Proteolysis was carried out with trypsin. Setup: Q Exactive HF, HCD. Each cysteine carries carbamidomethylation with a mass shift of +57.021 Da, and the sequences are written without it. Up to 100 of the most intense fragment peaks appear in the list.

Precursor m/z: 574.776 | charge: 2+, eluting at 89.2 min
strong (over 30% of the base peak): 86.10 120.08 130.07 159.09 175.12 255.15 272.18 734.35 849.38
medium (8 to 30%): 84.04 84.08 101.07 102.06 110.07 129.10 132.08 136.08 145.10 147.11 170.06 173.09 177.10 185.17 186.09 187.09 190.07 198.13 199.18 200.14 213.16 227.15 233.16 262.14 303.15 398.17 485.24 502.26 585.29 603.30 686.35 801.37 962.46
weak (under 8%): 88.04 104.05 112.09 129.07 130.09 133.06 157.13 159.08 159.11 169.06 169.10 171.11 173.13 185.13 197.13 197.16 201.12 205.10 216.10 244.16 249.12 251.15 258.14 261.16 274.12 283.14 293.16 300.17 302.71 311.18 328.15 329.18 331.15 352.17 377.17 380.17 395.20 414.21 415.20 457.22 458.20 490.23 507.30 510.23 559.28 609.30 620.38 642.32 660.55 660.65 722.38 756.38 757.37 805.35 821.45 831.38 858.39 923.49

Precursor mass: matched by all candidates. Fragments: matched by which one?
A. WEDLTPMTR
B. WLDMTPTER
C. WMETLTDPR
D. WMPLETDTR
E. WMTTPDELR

WLDMTPTER, listed as B. Matching b and y ions: 3 for A, 8 for B, 3 for C, 2 for D and 2 for E.

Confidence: firm
Fragment ions: 84.04 = imm(E-18); 86.10 = imm(L/I); 88.04 = imm(D); 102.06 = imm(E); 104.05 = imm(M); 112.09 = imm(R-17); 159.09 = imm(W); 175.12 = y1; 272.18 = a2; 293.16 = y5-18^2; 300.17 = b2; 328.15 = internal PTE; 415.20 = b3; 485.24 = y4-17; 502.26 = y4; 585.29 = y5-18; 603.30 = y5; 734.35 = y6; 849.38 = y7; 962.46 = y8